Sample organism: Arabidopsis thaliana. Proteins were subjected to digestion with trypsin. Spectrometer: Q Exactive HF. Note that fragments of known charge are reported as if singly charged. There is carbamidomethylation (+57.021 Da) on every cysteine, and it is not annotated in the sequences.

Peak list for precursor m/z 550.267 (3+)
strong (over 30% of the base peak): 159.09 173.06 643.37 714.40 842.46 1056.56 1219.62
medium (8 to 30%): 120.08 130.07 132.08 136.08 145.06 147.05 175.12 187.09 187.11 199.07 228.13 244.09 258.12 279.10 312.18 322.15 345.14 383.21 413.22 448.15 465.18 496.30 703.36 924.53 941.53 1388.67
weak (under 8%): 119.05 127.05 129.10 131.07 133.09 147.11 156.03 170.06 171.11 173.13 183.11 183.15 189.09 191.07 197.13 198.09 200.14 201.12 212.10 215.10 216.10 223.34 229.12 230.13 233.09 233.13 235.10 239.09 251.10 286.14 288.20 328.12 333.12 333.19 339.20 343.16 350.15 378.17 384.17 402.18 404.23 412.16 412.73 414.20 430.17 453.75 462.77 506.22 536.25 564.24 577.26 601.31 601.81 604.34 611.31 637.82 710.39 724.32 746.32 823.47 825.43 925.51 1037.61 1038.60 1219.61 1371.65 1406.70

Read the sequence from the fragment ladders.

In neutral form, the 3+ precursor at m/z 550.267 has a mass of 1647.779 Da.

The y-ion series, read from the C-terminus, with a start of 19.018 (water plus a proton):
y1 175.12: +156.10 = R
y2 312.18: +137.06 = H
y3 383.21: +71.03 = A
y4 496.30: +113.09 = L/I
y5 643.37: +147.07 = F
y6 714.40: +71.03 = A
y7 842.46: +128.06 = Q
y8 941.53: +99.07 = V
y9 1056.56: +115.03 = D
y10 1219.62: +163.06 = Y
Between the last y ion and the whole peptide (MH+): 429.17 = a stretch of undetermined residues

From a start of one proton (1.007), the b ions read from the N-terminal end:
b2 173.06: +172.05 = possibly D + G (order not shown)
b3 244.09: +71.03 = A
b4 430.17: +186.08 = W

These singly charged ions give only part of the sequence: [172.05]AWYDVQAFLAHR. L = Leu or Ile.

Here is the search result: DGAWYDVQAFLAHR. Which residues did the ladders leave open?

DG weighs 172.048, for the gap of 172.05.
Calculated mass 1647.779 Da; observed 1647.779 Da.

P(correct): 99%
Explained peaks: y1 +R = 175.12 | y2 +H = 312.18 | y3 +A = 383.21 | y4 +L = 496.30 | y5 +F = 643.37 | y6 +A = 714.40 | y7 +Q = 842.46 | y8 +V = 941.53 | y9 +D = 1056.56 | y10 +Y = 1219.62 | b2 +DG = 173.06 | b3 +A = 244.09 | b4 +W = 430.17 | y7-NH3 = 825.43 | y7-NH3^2 = 413.22 | y10-H2O^2 = 601.31 | y10-NH3^2 = 601.81 | y11-NH3 = 1388.67 | b4-H2O = 412.16 | a2 = 145.06 | a3 = 216.10 | a4 = 402.18 | internal DV-CO = 187.11 | internal VQ-CO = 200.14 | internal DV = 215.10 | internal VQ = 228.13 | internal AW-CO = 230.13 | internal YD-CO = 251.10 | internal AW = 258.12 | internal YD = 279.10 | internal WY-CO = 322.15 | internal DVQ = 343.16 | internal WY = 350.15 | internal YDV = 378.17 | internal DVQA = 414.20 | internal WYD = 465.18 | internal YDVQ = 506.22 | internal WYDV = 564.24 | F immonium = 120.08 | Y immonium = 136.08 | W immonium = 159.09